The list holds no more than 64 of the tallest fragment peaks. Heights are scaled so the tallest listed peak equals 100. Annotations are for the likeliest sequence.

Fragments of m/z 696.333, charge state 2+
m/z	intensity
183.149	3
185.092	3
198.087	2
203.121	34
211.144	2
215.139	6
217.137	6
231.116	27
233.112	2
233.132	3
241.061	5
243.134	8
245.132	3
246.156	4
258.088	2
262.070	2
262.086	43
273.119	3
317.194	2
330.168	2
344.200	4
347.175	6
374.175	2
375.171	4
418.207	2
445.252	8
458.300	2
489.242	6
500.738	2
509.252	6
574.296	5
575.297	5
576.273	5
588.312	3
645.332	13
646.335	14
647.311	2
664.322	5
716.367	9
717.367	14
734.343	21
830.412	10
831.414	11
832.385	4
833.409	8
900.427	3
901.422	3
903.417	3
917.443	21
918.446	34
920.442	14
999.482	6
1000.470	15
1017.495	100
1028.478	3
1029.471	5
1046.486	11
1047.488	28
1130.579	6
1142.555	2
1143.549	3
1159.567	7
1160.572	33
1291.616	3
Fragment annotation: 1017.495: y11, 262.086: b3, 734.343: y8, 1000.470: y11-NH3, 920.442: y10, 833.409: y9, 1130.579: y12, 347.175: a4, 489.242: y5, 509.252: y11++, 999.482: y11-H2O, 576.273: y6, 375.171: b4, 903.417: b10, 273.119: internal SAGG, 500.738: y11-NH3++, 198.087: b3-CH4SO, 647.311: y7, 418.207: y4
Ranked matches: {"GGM(+15.99)LPSVSASAGGER": "99%"}
Modifications: oxidation on M3
Intensity explained: 40%
Cleavages seen: 9 of 14
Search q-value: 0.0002
From protein: FusA/NodT family protein (CT0376, Q8KFF1)
Protein positions: 77-91
Protein's organism: Chlorobaculum tepidum
Observed mass: 1390.651 Da
Further peaks fit a co-eluting peptide: VMLESNAAEQAAR [z=2] - 231.116: b2, 246.156: y2, 317.194: y3, 344.200: b3, 445.252: y4, 574.296: y5, 645.332: y6, 716.367: y7, 830.412: y8, 917.443: y9, 1046.486: y10, 1159.567: y11

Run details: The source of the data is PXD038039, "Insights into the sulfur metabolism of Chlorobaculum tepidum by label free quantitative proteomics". The biological material was derived from Chlorobaculum tepidum TLS. Sample details: material: extracellular sulfur globules; time: 40 hours post incubation. Digestion of the proteins employed trypsin. The peptide ions were fragmented by HCD.